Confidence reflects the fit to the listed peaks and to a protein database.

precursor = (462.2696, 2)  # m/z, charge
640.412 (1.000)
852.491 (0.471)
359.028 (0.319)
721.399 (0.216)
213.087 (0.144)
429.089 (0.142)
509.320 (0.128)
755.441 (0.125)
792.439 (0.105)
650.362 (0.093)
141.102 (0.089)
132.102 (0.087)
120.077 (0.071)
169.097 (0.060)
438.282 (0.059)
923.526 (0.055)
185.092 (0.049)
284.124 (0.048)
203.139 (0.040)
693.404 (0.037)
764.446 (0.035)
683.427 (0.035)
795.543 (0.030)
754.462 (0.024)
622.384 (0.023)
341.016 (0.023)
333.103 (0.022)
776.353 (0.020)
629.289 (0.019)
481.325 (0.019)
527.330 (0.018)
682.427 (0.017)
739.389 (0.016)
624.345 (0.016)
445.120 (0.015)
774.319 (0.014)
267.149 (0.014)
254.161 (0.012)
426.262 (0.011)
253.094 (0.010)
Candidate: APDPRLAAL
ID confidence: 99%
Modified residues: none
Formula: C41H70N12O12
Precursor mass error: +1.1 ppm
Intensity explained: 76%
Bond coverage: 6 of 8
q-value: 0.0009
Precursor neutral mass: 922.525 Da
Order not shown by the fragments: P4-L6
Ion assignments: y1 at 132.102; a2 at 141.102; b2 at 169.097; PD-CO internal at 185.092; y2 at 203.139; PD internal at 213.087; PR internal at 254.161; b3 at 284.124; PRLA internal at 438.282; PRLAA internal at 509.320; y6 at 640.412; b6 at 650.362; a7 at 693.404; b7 at 721.399; y7 at 755.441; a8 at 764.446; b8 at 792.439; y8 at 852.491; prec at 923.526

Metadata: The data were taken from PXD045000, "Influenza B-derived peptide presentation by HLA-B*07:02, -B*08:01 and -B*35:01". organism=Homo sapiens. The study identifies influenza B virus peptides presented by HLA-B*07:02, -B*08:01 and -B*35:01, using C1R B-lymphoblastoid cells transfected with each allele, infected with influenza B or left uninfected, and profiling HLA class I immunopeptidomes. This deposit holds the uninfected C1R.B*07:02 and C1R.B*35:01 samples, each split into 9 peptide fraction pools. Recorded for this sample: strain: C1R.B*07:02; material: B-lymphoblastoid cells; genotype: transfected with HLA-B*07:02; treatment: uninfected; extract: HLA class I peptides immunopurified with W6/32 antibody; fraction: pool 6. No enzymatic digestion preceded the measurement of these peptides. Spectra from Q Exactive.